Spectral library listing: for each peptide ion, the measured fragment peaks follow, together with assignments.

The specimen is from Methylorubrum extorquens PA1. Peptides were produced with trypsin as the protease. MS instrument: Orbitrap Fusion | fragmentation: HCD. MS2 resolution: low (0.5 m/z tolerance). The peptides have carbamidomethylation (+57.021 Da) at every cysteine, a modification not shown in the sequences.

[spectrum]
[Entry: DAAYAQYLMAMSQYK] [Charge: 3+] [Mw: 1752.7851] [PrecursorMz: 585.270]
1) 136.12 <1.00> = Y immonium
2) 137.23 <0.25>
3) 141.17 <0.24>
4) 143.01 <0.29>
5) 159.03 <0.46>
6) 169.05 <0.82>
7) 175.10 <0.27>
8) 183.10 <0.34>
9) 185.19 <0.32>
10) 187.05 <0.63>
11) 197.25 <0.29>
12) 211.03 <0.38>
13) 213.17 <0.34>
14) 228.19 <0.25>
15) 258.11 <0.24> = b(3)
16) 276.13 <0.91>
17) 310.19 <0.34> = y(2)
18) 400.21 <0.31>
19) 496.29 <0.32>
20) 522.86 <0.23>
21) 525.48 <0.81> = y(4)
22) 529.15 <0.57>
23) 549.33 <0.46>
24) 620.48 <0.44> = b(6)
25) 622.88 <0.25>
26) 634.45 <0.28>
27) 656.62 <0.56> = y(5)
28) 665.86 <0.38>
29) 666.61 <0.37>
30) 671.34 <0.27>
31) 687.84 <0.53>
32) 713.39 <0.25>
33) 727.62 <0.43> = y(6)
34) 744.75 <0.39>
35) 783.21 <0.28>
36) 792.76 <0.58>
37) 858.46 <0.58> = y(7)
38) 877.86 <0.29>
39) 879.28 <0.35>
40) 942.66 <0.43>
Probability correct: 99%

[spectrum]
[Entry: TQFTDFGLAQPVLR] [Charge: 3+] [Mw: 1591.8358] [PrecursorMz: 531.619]
1) 119.17 <0.06>
2) 120.07 <0.14> = F immonium
3) 157.12 <0.05> = y(1)-H2O
4) 175.18 <0.10> = y(1)
5) 183.08 <0.04>
6) 195.12 <0.05>
7) 197.15 <0.04>
8) 200.16 <0.08>
9) 230.13 <0.11> = b(2)
10) 242.67 <0.16> = y(4)²⁺
11) 272.20 <0.04>
12) 288.23 <0.09> = y(2)
13) 297.65 <0.09>
14) 339.02 <0.05>
15) 381.59 <0.04>
16) 387.24 <0.05> = y(3)
17) 399.20 <0.05>
18) 403.28 <0.05>
19) 467.34 <0.06> = y(4)-NH3
20) 483.79 <0.08>
21) 484.41 <1.00> = y(4)
22) 485.41 <0.15> = y(4) M+1
23) 488.57 <0.04>
24) 522.65 <0.07>
25) 562.38 <0.05>
26) 589.34 <0.04>
27) 593.33 <0.05> = b(5)
28) 594.54 <0.05>
29) 595.53 <0.11>
30) 612.58 <0.25> = y(5)
31) 613.66 <0.05> = y(5) M+1
32) 618.97 <0.05>
33) 666.45 <0.06> = y(6)-NH3
34) 683.54 <0.28> = y(6)
35) 684.69 <0.06> = y(6) M+1
36) 779.47 <0.08>
37) 797.49 <0.17> = b(7)
38) 798.43 <0.05> = b(7) M+1
39) 853.63 <0.05> = y(8)
40) 910.59 <0.05> = b(8)
Probability correct: 99%

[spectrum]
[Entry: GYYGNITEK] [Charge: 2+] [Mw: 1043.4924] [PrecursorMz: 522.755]
1) 119.02 <0.03>
2) 129.19 <0.09> = y(1)-H2O
3) 130.01 <0.05>
4) 136.01 <0.90> = Y immonium
5) 137.02 <0.04>
6) 147.16 <0.11> = y(1)
7) 193.04 <1.00> = a(2)
8) 194.08 <0.06>
9) 197.21 <0.12>
10) 215.16 <0.49>
11) 221.10 <0.18> = b(2)
12) 225.14 <0.06>
13) 243.12 <0.17>
14) 244.11 <0.04>
15) 276.16 <0.05> = y(2)
16) 300.14 <0.03>
17) 338.27 <0.12>
18) 345.27 <0.04>
19) 377.20 <0.19> = y(3)
20) 388.50 <0.05>
21) 401.71 <0.19>
22) 402.36 <0.03>
23) 412.76 <0.18> = y(7)²⁺
24) 420.34 <0.04>
25) 490.39 <0.05> = y(4)
26) 503.47 <0.09>
27) 505.11 <0.06>
28) 513.85 <0.48> = parent-H2O²⁺
29) 514.49 <0.08>
30) 543.43 <0.04>
31) 604.37 <0.09> = y(5)
32) 618.47 <0.18>
33) 656.55 <0.04>
34) 661.48 <0.55> = y(6)
35) 662.45 <0.06> = y(6) M+1
36) 689.54 <0.45>
37) 690.48 <0.04>
38) 802.59 <0.34>
39) 824.56 <0.52> = y(7)
40) 825.71 <0.08> = y(7) M+1
Probability correct: 99%